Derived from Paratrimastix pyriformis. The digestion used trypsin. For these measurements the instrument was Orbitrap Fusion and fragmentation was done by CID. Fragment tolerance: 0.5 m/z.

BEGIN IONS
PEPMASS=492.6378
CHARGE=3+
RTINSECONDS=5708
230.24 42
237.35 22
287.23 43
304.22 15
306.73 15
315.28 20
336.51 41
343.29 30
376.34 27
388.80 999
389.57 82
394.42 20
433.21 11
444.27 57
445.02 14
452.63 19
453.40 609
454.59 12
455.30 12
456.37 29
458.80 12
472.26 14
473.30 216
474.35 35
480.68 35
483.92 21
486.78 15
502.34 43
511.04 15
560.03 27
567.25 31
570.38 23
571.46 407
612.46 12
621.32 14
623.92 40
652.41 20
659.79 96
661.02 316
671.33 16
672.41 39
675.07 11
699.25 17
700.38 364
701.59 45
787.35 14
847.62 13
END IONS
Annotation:
376.34 → y(1)
473.30 → y(2)
237.35 → y(2)++
388.80 → y(4)++
453.40 → y(5)++
343.29 → b(1)
571.46 → b(3)
700.38 → b(4)
444.27 → y(5)-H2O++
474.35 → y(2) M+1
Ranked matches: {"(+229.16)-ILDEFRPK(+229.16)": "firm, 99%"}
Chemical formula: C63[13C]8H116N14[15N]2O17
Mass error: +0.2 ppm
Protein: Cleavage stimulation factor subunit 3 (PAPYR_179, A0ABQ8UV28)
Precursor neutral mass: 1474.892 Da